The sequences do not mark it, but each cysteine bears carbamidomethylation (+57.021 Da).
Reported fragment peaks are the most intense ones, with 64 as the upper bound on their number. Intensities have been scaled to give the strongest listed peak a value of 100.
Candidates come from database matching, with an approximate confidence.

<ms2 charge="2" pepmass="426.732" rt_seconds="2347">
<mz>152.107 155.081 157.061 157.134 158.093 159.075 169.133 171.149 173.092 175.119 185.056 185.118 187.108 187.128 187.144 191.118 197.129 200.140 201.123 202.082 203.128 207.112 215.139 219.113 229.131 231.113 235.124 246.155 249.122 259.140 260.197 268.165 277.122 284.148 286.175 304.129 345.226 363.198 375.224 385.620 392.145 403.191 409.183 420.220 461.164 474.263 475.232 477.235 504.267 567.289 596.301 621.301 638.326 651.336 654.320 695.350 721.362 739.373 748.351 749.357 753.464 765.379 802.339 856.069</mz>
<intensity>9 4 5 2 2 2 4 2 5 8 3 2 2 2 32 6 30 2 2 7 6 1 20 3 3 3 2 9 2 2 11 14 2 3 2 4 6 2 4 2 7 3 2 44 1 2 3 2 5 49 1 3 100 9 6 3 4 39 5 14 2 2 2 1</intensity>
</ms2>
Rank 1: LTAFGSTR - 0.99
Modified residues: none
Monoisotopic mass: 851.4501 Da
Share of listed intensity explained: 69%
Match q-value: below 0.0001
Neutral mass: 851.449 Da
Peak labels: 175.119 is y(1) +R | 363.198 is y(3) +ST | 420.220 is y(4) +G | 567.289 is y(5) +F | 284.148 is y(5)(2+) | 638.326 is y(6) +A | 739.373 is y(7) +T | 215.139 is b(2) +LT | 286.175 is b(3) +A | 158.093 is y(1)-17 | 259.140 is y(2)-17 | 403.191 is y(4)-17 | 621.301 is y(6)-17 | 721.362 is y(7)-18 | 197.129 is b(2)-18 | 268.165 is b(3)-18 | 187.144 is a(2) | 155.081 is internal TA-18 | 173.092 is internal TA | 191.118 is internal AF-28 | 219.113 is internal AF

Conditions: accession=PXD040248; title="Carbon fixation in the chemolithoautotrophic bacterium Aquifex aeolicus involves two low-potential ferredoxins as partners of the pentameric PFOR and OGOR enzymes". Sample: Aquifex aeolicus. Sample conditions: strain: VF5; material: cells; medium: SME mineral medium with H2/CO2 and thiosulfate; time: late exponential phase; extract: soluble fraction. Digested with trypsin. Instrument used: Q Exactive. Fragmentation used: HCD.